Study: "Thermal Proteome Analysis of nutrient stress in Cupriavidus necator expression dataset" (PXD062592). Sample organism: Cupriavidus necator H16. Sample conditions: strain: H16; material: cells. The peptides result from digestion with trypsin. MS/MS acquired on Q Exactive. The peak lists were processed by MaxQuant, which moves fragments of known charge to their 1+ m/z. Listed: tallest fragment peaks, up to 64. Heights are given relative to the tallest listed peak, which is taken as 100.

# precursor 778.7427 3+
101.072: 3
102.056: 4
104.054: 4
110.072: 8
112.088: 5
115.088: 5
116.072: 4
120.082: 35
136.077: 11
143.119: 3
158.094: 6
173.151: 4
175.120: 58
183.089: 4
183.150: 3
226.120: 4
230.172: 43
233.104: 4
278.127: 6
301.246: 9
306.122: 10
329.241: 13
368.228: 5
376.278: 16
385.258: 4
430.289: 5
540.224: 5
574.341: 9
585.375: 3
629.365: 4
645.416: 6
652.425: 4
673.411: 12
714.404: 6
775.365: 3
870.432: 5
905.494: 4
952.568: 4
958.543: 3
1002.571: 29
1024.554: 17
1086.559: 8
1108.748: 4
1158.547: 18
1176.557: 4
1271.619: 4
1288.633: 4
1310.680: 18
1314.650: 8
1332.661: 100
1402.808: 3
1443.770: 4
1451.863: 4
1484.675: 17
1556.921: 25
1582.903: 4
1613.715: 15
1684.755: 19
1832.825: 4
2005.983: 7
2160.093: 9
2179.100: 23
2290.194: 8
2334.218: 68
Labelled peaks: 175.120 is y_1 +R; 1310.680 is y_11; 2005.983 is y_18; 329.241 is b_1 +[+229.1629]-V; 430.289 is b_2 +T; 574.341 is b_4 +SG; 673.411 is b_5 +V; 1024.554 is b_8 +LTD[+21.9819]; 2160.093 is b_18; 158.094 is y_1-NH3; 301.246 is a_1; 645.416 is a_5; 2334.218 is p; 101.072 is Imm-Q; 112.088 is Imm-R-NH3; 120.082 is Imm-F; 136.077 is Imm-Y; 230.172 is intact tag
Peptide matches:
1) [+229.1629]-VTSGVLTDPQGLTLYTFDR + a sodium ion in place of a proton (+21.982 Da) (site open) (confidence 40%)